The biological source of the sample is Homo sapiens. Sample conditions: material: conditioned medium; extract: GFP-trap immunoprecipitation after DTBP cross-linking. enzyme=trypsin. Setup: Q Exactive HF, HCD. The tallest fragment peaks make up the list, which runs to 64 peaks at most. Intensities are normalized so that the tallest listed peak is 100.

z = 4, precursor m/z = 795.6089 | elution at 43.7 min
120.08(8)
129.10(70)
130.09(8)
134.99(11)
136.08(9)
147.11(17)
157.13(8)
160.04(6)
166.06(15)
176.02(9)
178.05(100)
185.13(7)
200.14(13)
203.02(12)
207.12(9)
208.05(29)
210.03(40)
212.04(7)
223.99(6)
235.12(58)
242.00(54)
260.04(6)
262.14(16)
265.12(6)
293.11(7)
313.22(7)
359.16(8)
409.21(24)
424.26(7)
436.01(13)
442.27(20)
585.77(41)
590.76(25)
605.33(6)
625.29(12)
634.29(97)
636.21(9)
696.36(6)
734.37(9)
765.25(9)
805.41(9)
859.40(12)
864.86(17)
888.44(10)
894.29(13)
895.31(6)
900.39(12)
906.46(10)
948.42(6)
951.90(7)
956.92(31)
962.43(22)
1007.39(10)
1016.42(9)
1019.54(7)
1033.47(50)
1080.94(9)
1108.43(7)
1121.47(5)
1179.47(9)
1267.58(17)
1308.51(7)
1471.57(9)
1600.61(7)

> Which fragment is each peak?
147.11 -> y1; 262.14 -> y2; 409.21 -> y3; 696.36 -> y6; 962.43 -> y8; 1033.47 -> y9; 585.77 -> y10^2; 1267.58 -> y11; 634.29 -> y11^2; 900.39 -> y16^2; 951.90 -> y17^2; 1016.42 -> y18^2; 1080.94 -> y19^2; 185.13 -> b2; 313.22 -> b3; 442.27 -> b4; 605.33 -> b5; 734.37 -> b6; 805.41 -> b7; 906.46 -> b8; 1019.54 -> b9; 956.92 -> b17^2; 129.10 -> y1-H2O; 130.09 -> y1-NH3; 625.29 -> y11-H2O^2; 424.26 -> b4-H2O; 888.44 -> b8-H2O; 948.42 -> b17-NH3^2; 157.13 -> a2; 200.14 -> internal AK; 207.12 -> internal PH-CO; 235.12 -> internal PH; 265.12 -> internal EY-CO; 293.11 -> internal EY; 359.16 -> internal KDD; 120.08 -> imm F; 136.08 -> imm Y

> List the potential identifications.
{"LAKEYEATLEECCAKDDPHACYSTVFDK": "confident"}

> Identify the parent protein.
Albumin (ALB, P02769, Bos taurus), residues 372 to 399.

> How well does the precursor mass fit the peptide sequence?
Error +4.1 ppm vs. calculated m/z 795.6056.

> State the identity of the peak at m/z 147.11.
The peak at m/z 147.11 comes from y1, that is, the last residue (K), charge 1+.

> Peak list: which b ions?
b2, b3, b4, b5, b6, b7, b8, b9 and b17.